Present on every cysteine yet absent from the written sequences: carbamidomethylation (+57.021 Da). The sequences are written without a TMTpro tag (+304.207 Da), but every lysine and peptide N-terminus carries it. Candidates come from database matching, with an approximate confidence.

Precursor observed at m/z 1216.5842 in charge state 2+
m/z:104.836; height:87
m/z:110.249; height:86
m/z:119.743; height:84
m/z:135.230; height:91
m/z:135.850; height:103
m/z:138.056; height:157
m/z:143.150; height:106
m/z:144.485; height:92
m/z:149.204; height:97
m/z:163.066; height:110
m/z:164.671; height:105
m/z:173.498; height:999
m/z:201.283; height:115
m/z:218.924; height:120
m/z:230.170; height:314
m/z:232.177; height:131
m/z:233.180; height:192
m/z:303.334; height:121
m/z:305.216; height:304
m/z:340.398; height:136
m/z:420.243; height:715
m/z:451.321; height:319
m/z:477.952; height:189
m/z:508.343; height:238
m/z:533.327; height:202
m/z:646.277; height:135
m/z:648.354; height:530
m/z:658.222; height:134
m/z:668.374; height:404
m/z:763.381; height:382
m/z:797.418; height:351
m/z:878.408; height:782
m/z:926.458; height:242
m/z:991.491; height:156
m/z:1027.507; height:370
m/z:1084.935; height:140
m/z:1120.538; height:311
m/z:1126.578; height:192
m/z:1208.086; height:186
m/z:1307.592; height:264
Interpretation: DIDDDLEGEVTEECGK [very strong, 99%]
PTMs: only the fixed ones
Monoisotopic mass: 2431.1558 Da
Precursor error: -0.8 ppm
Intensity explained: 58%
Cleavages seen: 14 of 15
Protein: Poly(U)-binding-splicing factor PUF60 (Puf60, Q3UEB3)
Residues: 479-494
Protein's organism: Mus musculus
Precursor neutral mass: 2431.154 Da
Fragment annotation: y1 (451.321) | y2 (508.343) | y3 (668.374) | y4 (797.418) | y5 (926.458) | y6 (1027.507) | y7 (1126.578) | b1 (420.243) | b2 (533.327) | b3 (648.354) | b4 (763.381) | b5 (878.408) | b6 (991.491) | b7 (1120.538) | p-NH3 2+ (1208.086) | cleaved tag (305.216)

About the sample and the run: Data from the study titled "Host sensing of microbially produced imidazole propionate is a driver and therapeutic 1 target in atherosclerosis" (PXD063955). The origin of the sample is Mus musculus. Digest: trypsin. The fragmentation method was HCD, and the measurements were made on Orbitrap Fusion.